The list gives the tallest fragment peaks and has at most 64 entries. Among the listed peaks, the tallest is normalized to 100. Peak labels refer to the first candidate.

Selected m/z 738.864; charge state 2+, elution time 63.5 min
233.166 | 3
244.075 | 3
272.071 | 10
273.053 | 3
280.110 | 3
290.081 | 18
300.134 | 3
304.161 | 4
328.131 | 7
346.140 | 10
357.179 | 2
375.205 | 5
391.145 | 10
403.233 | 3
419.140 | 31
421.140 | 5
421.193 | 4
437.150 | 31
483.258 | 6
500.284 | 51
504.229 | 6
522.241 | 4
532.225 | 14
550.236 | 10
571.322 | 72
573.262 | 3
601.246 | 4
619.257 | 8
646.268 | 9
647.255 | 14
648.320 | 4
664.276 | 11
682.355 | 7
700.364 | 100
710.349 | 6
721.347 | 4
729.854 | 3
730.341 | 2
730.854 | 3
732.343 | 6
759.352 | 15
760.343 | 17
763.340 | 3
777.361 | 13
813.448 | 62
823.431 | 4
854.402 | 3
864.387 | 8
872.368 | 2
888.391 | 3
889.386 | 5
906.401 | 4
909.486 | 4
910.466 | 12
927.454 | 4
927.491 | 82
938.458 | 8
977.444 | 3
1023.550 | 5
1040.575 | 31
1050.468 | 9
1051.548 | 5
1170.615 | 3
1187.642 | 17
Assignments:
700.364  y6+
927.491  y8+
571.322  y5+
813.448  y7+
500.284  y4+
419.140  b3-H2O+
437.150  b3+
1040.575  y9+
290.081  b2+
1187.642  y10+
759.352  b6-H2O+
647.255  b5-NH3+
532.225  b4-H2O+
777.361  b6+
910.466  y8-NH3+
664.276  b5+
550.236  b4+
272.071  b2-H2O+
646.268  b5-H2O+
682.355  y6-H2O+
483.258  y4-NH3+
889.386  b7-NH3+
375.205  int FLN
1023.550  y9-NH3+
522.241  a4+
909.486  y8-H2O+
906.401  b7+
304.161  y2+
421.193  int C(+57.02)FL
403.233  y3+
888.391  b7-H2O+
1170.615  y10-NH3+
977.444  b8+
729.854  precursor-H2O++
357.179  int NLE
Potential peptides:
* EC(+57.02)FLNLEAPVER [99%]
PTMs: carbamidomethylation on C2 | Formula: C64H101N17O21S | Bond coverage: 9 of 11 | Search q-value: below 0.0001

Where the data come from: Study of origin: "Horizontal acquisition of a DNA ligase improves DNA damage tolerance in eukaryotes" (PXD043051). The biological source of the sample is Adineta vaga. Sample details: material: whole animal soluble protein extract. The proteins had been digested by trypsin. Spectrometer: timsTOF Pro.